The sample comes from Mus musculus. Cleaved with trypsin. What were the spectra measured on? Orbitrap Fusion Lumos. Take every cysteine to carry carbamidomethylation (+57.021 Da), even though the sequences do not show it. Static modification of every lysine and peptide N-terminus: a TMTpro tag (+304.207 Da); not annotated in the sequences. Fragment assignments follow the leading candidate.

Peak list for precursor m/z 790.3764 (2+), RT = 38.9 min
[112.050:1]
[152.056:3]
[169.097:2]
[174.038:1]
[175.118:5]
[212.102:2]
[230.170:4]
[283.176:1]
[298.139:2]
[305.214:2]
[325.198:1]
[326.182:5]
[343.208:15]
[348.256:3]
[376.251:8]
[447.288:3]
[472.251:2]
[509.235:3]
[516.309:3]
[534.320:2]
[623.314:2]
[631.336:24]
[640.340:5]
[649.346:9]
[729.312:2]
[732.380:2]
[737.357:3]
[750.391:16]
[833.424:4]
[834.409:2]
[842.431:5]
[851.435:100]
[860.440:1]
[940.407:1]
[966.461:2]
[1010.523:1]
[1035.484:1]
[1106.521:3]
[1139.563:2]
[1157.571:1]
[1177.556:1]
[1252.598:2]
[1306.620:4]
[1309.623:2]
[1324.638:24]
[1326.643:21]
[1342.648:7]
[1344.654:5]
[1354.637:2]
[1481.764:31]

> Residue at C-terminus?
Arginine (R).

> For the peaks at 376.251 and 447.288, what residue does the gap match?
The interval measures 71.037 and matches alanine (A), residue mass 71.037.

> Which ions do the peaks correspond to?
175.118 is y1+, 343.208 is y3+, 472.251 is y4+, 640.340 is y6+, 851.435 is y8+, 966.461 is y9+, 376.251 is b1+, 447.288 is b2+, 729.312 is b4+, 940.407 is b6+, 325.198 is y3-H2O+, 326.182 is y3-NH3+, 623.314 is y6-NH3+, 737.357 is y7-NH3+, 833.424 is y8-H2O+, 834.409 is y8-NH3+, 1035.484 is y10-H3PO4+, 1106.521 is y11-H3PO4+, 516.309 is b3-H3PO4+, 631.336 is b4-H3PO4+, 842.431 is b6-H3PO4+, 1010.523 is b8-H3PO4+, 1139.563 is b9-H3PO4+, 348.256 is a1+, 169.097 is int PA, 212.102 is int PN, 298.139 is int PAE, 509.235 is int PNPAE, 305.214 is whole tag

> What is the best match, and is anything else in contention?
AAS(+79.97)DPNPAEPAR
Confidence: firm, 99%